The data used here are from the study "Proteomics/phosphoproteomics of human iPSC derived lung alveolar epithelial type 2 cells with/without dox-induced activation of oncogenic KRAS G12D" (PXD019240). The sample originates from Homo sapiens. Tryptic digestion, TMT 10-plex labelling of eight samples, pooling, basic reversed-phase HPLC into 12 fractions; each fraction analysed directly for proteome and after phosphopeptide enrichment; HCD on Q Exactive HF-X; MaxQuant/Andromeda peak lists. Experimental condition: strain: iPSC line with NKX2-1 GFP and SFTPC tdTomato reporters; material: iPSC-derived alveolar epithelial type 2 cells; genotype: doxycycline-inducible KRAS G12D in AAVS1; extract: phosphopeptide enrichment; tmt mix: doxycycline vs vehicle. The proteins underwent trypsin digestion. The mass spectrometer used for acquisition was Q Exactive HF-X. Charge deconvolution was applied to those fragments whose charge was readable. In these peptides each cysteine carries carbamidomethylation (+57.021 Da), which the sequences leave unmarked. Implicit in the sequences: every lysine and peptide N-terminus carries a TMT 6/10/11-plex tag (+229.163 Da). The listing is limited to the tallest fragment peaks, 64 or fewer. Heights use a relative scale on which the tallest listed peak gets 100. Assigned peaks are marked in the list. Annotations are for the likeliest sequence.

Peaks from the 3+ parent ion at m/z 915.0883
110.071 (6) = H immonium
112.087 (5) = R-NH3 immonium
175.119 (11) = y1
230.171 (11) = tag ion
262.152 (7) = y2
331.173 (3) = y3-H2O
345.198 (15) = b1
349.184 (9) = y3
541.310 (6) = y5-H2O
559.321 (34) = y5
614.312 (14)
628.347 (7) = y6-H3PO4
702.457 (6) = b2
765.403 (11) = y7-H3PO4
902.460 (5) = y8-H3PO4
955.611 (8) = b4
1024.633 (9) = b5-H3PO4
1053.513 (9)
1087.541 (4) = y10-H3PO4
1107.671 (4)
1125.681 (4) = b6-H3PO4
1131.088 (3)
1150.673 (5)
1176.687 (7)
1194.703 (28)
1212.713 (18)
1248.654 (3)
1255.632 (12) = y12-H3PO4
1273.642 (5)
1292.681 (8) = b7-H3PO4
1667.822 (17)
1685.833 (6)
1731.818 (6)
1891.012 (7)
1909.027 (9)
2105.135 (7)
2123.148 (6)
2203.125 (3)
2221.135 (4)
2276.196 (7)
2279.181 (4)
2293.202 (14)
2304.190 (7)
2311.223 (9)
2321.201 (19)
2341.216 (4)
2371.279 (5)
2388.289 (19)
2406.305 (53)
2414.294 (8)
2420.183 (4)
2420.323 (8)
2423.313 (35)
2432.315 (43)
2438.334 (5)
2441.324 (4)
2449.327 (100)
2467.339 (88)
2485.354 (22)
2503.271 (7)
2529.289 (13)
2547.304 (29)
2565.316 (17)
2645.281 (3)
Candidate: DKPRS[Phospho]TS[Phospho]PAGQHHS[Phospho]PISSR
Probability: 65%
Other contenders: DKPRST[Phospho]S[Phospho]PAGQHHS[Phospho]PISSR, probability 30%
Same sequence; the site is what is uncertain.